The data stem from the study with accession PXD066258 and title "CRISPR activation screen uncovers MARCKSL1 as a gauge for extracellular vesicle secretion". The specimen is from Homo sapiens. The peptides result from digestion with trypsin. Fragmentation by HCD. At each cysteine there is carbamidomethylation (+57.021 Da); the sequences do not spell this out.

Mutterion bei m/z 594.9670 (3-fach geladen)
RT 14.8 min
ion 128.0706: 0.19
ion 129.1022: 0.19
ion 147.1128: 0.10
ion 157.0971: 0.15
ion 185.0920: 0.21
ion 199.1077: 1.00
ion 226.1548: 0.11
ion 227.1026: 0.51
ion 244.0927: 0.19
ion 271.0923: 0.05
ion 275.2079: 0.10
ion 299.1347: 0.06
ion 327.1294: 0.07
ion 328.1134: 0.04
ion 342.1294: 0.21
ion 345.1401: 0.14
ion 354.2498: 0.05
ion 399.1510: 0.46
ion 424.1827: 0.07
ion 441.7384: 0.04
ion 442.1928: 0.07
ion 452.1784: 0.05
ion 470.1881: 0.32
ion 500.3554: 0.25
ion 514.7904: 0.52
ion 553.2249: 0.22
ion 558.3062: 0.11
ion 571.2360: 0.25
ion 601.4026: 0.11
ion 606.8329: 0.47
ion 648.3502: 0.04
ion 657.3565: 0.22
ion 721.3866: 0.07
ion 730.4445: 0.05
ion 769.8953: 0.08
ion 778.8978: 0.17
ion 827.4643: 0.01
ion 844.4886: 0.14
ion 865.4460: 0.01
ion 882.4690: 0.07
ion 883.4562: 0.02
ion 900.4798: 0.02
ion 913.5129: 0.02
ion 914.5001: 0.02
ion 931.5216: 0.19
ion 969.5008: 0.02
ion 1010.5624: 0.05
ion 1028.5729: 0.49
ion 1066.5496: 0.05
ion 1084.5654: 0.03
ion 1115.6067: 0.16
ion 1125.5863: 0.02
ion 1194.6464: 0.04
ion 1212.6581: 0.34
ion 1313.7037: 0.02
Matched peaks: 147.1128 -> y1 | 275.2079 -> y2 | 500.3554 -> y4 | 601.4026 -> y5 | 730.4445 -> y6 | 844.4886 -> y7 | 931.5216 -> y8 | 1028.5729 -> y9 | 514.7904 -> y9++ | 1115.6067 -> y10 | 558.3062 -> y10++ | 1212.6581 -> y11 | 606.8329 -> y11++ | 1313.7037 -> y12 | 657.3565 -> y12++ | 721.3866 -> y14++ | 778.8978 -> y15++ | 227.1026 -> b2 | 342.1294 -> b3 | 399.1510 -> b4 | 470.1881 -> b5 | 571.2360 -> b6 | 129.1022 -> y1-H2O | 827.4643 -> y7-NH3 | 913.5129 -> y8-H2O | 914.5001 -> y8-NH3 | 1010.5624 -> y9-H2O | 1194.6464 -> y11-H2O | 648.3502 -> y12-H2O++ | 769.8953 -> y15-H2O++ | 452.1784 -> b5-H2O | 553.2249 -> b6-H2O | 199.1077 -> a2 | 442.1928 -> a5 | 157.0971 -> internal-PS-CO | 185.0920 -> internal-PS | 226.1548 -> internal-PK | 244.0927 -> internal-NE | 299.1347 -> internal-PSN | 327.1294 -> internal-NET-H2O | 345.1401 -> internal-NET | 354.2498 -> internal-PKK
First choice: [Delta:H(2)C(2)]-AEDGATPSPSNETPKKK (0.90)
Calculated mass: 1781.8796 Da
Precursor error: -0.2 ppm
Intensity explained: 93%
Bonds covered: 14 of 16
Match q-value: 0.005
Protein: Myristoylated alanine-rich C-kinase substrate (MARCKS, P29966)
Residues: 138-154
Organism: Homo sapiens
Neutral mass: 1781.879 Da
Order not shown by the fragments: A1-E2, P14-K15